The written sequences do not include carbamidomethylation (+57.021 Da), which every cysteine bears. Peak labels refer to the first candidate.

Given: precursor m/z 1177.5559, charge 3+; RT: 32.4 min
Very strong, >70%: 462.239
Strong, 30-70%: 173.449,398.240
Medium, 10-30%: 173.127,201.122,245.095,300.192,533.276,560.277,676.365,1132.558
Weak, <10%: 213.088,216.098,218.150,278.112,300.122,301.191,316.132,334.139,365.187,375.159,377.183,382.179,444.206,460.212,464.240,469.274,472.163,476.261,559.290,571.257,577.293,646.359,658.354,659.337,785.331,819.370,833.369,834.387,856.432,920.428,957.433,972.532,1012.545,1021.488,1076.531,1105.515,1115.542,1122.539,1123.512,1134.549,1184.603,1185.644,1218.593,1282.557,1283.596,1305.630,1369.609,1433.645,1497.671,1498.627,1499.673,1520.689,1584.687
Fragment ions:
m/z 462.239: y4
m/z 398.240: y4-64
m/z 201.122: b2
m/z 533.276: y5
m/z 300.192: b3
m/z 245.095: PM(+15.99) internal
m/z 173.127: a2
m/z 1132.558: b10
m/z 676.365: b6
m/z 560.277: b5-17
m/z 1115.542: b10-17
m/z 1584.687: y15
m/z 659.337: b6-17
m/z 1021.488: y9
m/z 1520.689: y15-64
m/z 469.274: y5-64
m/z 1369.609: y12
m/z 218.150: y2
m/z 377.183: VYN internal
m/z 658.354: b6-18
m/z 1497.671: y14
m/z 559.290: b5-18
m/z 1282.557: y11
m/z 920.428: y8
m/z 278.112: YN internal
m/z 1122.539: y10
m/z 1433.645: y14-64
m/z 856.432: y8-64
m/z 365.187: y3
m/z 316.132: APM(+15.99) internal
m/z 646.359: y6
m/z 1105.515: y10-17
m/z 577.293: b5
m/z 216.098: TN internal
Rank 1: TVVYNVNDNILDGSETVISGASCTTNCLAPM(+15.99)AK (confidence 95%)
Mods: oxidation on M31; Matched intensity: 70%; Cleavages seen: 17 of 32; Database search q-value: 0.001; Protein match: Glyceraldehyde-3-phosphate dehydrogenase (gap, D5RAR0); Location: 129-161; Taxon: Fusobacterium nucleatum; Precursor neutral mass: 3529.646 Da; Order not shown by the fragments: T1-V2, Y4-N5, N7-I10, L11-I18, G20-A21, N26-C27, A32-K33

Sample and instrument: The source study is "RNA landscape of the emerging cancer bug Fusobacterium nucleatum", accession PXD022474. Sample: Fusobacterium nucleatum subsp. nucleatum ATCC 23726. The sample: strain: ATCC 23726. Protein digestion was performed with trypsin. Data were collected with HCD fragmentation on Orbitrap Fusion.